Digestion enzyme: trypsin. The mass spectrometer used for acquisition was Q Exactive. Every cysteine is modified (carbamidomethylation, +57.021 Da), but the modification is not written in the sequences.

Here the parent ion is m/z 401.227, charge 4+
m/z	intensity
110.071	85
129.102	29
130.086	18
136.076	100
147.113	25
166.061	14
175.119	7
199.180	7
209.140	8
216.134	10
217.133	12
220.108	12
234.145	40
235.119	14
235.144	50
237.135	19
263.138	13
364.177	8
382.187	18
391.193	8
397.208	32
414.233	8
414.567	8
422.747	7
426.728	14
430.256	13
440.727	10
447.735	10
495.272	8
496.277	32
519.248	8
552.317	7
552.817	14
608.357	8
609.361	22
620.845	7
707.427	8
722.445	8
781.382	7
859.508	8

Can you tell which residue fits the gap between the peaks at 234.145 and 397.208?
Gap 163.063: tyrosine (Y), residue mass 163.063.

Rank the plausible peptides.
VYVHPFHLLVYSK
P(correct): 99%

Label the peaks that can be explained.
imm(H) = 110.071; y1-H2O = 129.102; y1-NH3 = 130.086; imm(Y) = 136.076; y1 = 147.113; int. VH-CO = 209.140; y2-H2O = 216.134; y2 = 234.145; int. HP = 235.119; a2 = 235.144; int. VH = 237.135; b2 = 263.138; int. HPF = 382.187; y3 = 397.208; y10³⁺ = 414.233; y10³⁺ 13C = 414.567; y7²⁺ = 430.256; b7²⁺ = 440.727; y8-NH3²⁺ = 495.272; y4 = 496.277; int. HPFH = 519.248; y9²⁺ = 552.317; int. PFHLL = 608.357; y5 = 609.361; y10²⁺ = 620.845; int. PFHLLV = 707.427; y6 = 722.445; y7 = 859.508

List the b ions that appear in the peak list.
b2 and b7.

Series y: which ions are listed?
y1, y2, y3, y4, y5, y6, y7, y9 and y10.

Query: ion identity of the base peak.
The peak at m/z 136.076 comes from imm(Y), that is, the immonium ion of tyrosine.

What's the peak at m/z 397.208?
m/z 397.208, ion y3, the last 3 residues (YSK), charge 1+.